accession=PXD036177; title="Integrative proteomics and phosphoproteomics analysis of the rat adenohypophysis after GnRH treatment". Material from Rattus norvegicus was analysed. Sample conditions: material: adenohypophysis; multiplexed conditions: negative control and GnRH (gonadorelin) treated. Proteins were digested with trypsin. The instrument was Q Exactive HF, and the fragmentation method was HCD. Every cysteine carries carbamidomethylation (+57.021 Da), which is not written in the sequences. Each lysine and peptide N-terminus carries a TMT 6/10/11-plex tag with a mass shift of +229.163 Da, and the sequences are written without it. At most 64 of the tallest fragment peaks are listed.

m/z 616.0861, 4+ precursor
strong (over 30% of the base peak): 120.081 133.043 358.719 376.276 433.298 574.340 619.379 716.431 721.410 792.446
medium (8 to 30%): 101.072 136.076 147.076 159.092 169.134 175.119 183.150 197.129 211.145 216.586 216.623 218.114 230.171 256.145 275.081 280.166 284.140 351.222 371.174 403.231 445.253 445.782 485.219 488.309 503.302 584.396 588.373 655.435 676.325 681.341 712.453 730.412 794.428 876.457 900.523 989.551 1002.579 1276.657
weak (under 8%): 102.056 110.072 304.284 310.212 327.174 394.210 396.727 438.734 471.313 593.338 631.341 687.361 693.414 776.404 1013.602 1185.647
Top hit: SVSAFAPICNPVLCPWGK
ID confidence: very strong
Calculated mass: 2460.3063 Da
Matched intensity: 72%
Cleavages seen: 12 of 17
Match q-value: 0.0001
Protein's organism: Rattus norvegicus
Peak assignments:
m/z 120.081: F immonium
m/z 133.043: C(cam) immonium
m/z 159.092: W immonium
m/z 169.134: internal PV-CO
m/z 183.150: internal PI-CO
m/z 197.129: internal PV
m/z 211.145: internal PI
m/z 230.171: intact tag
m/z 256.145: internal PW-CO
m/z 275.081: internal CN
m/z 284.140: internal PW
m/z 310.212: internal PVL
m/z 358.719: y4^2
m/z 371.174: internal PIC
m/z 376.276: y1
m/z 433.298: y2
m/z 438.734: y5^2
m/z 485.219: internal PICN
m/z 503.302: b3
m/z 574.340: b4
m/z 593.338: y8^2
m/z 619.379: y3
m/z 681.341: internal PICNPV
m/z 693.414: a5
m/z 716.431: y4
m/z 721.410: b5
m/z 792.446: b6
m/z 876.457: y5
m/z 989.551: y6
m/z 1002.579: b8
m/z 1276.657: b10
Looks chimeric with: QLLAGLDQVASDLDR (3+), giving y1 175.119, y3 403.231, b2 471.313, b3 584.396, b4 655.435, y6 676.325, b5 712.453